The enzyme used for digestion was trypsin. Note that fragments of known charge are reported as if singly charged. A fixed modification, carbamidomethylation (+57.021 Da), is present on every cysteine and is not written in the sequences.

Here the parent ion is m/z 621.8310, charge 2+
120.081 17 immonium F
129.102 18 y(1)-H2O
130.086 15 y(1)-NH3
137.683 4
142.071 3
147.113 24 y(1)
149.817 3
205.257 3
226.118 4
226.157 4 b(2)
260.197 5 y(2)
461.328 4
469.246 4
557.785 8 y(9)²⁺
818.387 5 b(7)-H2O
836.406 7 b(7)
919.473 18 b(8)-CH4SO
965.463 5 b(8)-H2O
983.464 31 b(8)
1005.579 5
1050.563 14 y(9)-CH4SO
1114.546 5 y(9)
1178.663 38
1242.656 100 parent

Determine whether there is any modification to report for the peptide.
Yes. Present: oxidation on M4.

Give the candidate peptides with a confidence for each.
KPQM(+15.99)TFSFIK
Confidence: 99%

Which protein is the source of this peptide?
Glutamate-rich WD repeat-containing protein 1 (LOC113496862, A0A7E5VUM2, Trichoplusia ni), residues 141 to 150.

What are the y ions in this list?
y1, y2 and y9.